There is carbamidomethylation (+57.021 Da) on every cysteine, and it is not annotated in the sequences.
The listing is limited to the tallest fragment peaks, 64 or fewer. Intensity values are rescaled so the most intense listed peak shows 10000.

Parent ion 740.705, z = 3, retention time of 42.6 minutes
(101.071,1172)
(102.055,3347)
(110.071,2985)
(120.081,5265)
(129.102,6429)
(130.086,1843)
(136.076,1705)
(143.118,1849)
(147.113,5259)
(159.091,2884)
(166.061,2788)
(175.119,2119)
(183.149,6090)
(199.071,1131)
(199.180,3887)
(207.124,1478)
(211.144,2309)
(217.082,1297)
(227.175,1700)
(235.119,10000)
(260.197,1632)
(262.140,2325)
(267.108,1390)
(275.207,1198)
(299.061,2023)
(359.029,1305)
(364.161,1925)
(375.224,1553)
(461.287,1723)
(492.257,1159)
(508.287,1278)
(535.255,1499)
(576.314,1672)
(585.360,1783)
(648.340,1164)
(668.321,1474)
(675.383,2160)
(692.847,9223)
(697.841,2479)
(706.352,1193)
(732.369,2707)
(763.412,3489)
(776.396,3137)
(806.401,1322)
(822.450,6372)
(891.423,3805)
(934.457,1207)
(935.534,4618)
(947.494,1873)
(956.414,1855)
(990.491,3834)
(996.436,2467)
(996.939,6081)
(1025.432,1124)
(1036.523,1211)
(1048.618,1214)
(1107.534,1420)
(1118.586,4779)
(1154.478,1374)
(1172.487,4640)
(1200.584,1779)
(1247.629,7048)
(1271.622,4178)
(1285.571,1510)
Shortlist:
  AVTHVGM[Oxidation]DESEIIFVDWKK (99%)
Bond coverage: 10 of 18
Ion assignments:
(101.071,1172) ?
(102.055,3347) Imm-E
(110.071,2985) Imm-H
(120.081,5265) Imm-F
(129.102,6429) y1-H2O
(130.086,1843) y1-NH3
(136.076,1705) ?
(143.118,1849) a2
(147.113,5259) y1
(159.091,2884) Imm-W
(166.061,2788) ?
(175.119,2119) ?
(183.149,6090) ?
(199.071,1131) ?
(199.180,3887) ?
(207.124,1478) ?
(211.144,2309) ?
(217.082,1297) ?
(227.175,1700) ?
(235.119,10000) ?
(260.197,1632) ?
(262.140,2325) ?
(267.108,1390) ?
(275.207,1198) y2
(299.061,2023) ?
(359.029,1305) ?
(364.161,1925) ?
(375.224,1553) ?
(461.287,1723) y3
(492.257,1159) ?
(508.287,1278) b5
(535.255,1499) ?
(576.314,1672) y4
(585.360,1783) ?
(648.340,1164) ?
(668.321,1474) ?
(675.383,2160) y5
(692.847,9223) ?
(697.841,2479) ?
(706.352,1193) ?
(732.369,2707) ?
(763.412,3489) ?
(776.396,3137) ?
(806.401,1322) ?
(822.450,6372) y6
(891.423,3805) ?
(934.457,1207) ?
(935.534,4618) y7
(947.494,1873) ?
(956.414,1855) b9
(990.491,3834) ?
(996.436,2467) ?
(996.939,6081) ?
(1025.432,1124) b10-H2O
(1036.523,1211) ?
(1048.618,1214) y8
(1107.534,1420) ?
(1118.586,4779) ?
(1154.478,1374) b11-H2O
(1172.487,4640) b11
(1200.584,1779) ?
(1247.629,7048) ?
(1271.622,4178) ?
(1285.571,1510) b12

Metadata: Organism(s): Mus musculus. Peptides were generated by digestion with trypsin. Ions fragmented via HCD.